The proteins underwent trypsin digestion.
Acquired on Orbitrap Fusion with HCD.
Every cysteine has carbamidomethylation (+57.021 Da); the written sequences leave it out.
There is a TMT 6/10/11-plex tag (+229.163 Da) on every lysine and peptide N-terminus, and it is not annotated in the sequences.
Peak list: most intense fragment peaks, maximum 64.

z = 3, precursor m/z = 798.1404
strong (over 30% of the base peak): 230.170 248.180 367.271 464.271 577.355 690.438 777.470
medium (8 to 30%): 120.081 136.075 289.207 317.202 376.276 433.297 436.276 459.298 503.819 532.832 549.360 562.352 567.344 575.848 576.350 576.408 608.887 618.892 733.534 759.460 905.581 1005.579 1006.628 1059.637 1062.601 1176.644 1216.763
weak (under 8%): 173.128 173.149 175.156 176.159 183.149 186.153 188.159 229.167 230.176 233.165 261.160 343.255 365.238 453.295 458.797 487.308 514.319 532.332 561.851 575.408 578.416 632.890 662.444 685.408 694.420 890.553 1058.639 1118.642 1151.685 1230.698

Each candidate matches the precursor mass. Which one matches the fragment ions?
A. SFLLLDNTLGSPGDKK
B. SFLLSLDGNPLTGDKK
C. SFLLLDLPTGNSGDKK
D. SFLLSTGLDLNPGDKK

B, which is SFLLSLDGNPLTGDKK.

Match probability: 99%
Assignments:
ion	m/z
Imm-F	120.081
tag ion	230.170
internal FL-CO	233.165
internal FL	261.160
a1	289.207
b1	317.202
y2 2+	367.271
y1	376.276
a2	436.276
y4 2+	453.295
b2	464.271
y5 2+	503.819
a3	549.360
b3	577.355
y7 2+	608.887
a4	662.444
y9-H2O 2+	685.408
b4	690.438
y9 2+	694.420
y2	733.534
b5-H2O	759.460
b5	777.470
b6	890.553
y4	905.581
b7	1005.579
y5	1006.628
b8	1062.601
b9	1176.644
y7	1216.763